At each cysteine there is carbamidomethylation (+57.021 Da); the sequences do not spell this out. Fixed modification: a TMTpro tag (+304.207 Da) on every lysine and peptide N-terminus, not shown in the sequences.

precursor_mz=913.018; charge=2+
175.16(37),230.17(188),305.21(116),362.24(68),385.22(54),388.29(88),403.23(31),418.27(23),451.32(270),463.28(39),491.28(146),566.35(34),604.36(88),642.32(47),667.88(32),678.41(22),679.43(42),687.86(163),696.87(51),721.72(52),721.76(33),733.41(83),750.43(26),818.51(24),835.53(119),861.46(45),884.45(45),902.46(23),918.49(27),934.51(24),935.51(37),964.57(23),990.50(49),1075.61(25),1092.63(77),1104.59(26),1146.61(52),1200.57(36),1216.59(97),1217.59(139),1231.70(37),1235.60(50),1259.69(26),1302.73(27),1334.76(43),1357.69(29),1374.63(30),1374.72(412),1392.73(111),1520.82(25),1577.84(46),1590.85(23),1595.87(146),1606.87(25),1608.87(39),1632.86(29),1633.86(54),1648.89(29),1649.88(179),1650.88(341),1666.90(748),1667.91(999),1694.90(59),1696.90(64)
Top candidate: GEIEQERIDK
Estimated confidence: weak
Other possibilities: GEIEQERLDK (weak)
Identified fragments (top candidate): 305.21: cleaved tag; 362.24: b1; 385.22: int RID; 451.32: y1; 463.28: a2; 491.28: b2; 566.35: y2; 604.36: b3; 667.88: y8^2; 679.43: y3; 687.86: b9^2; 733.41: b4; 818.51: y4-NH3; 835.53: y4; 861.46: b5; 964.57: y5; 990.50: b6; 1075.61: y6-NH3; 1092.63: y6; 1146.61: b7; 1231.70: a8; 1259.69: b8; 1334.76: y8; 1357.69: b9-NH3; 1374.72: b9

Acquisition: Species sampled: Rattus norvegicus. The digesting enzyme was trypsin. Measured on Orbitrap Fusion (HCD).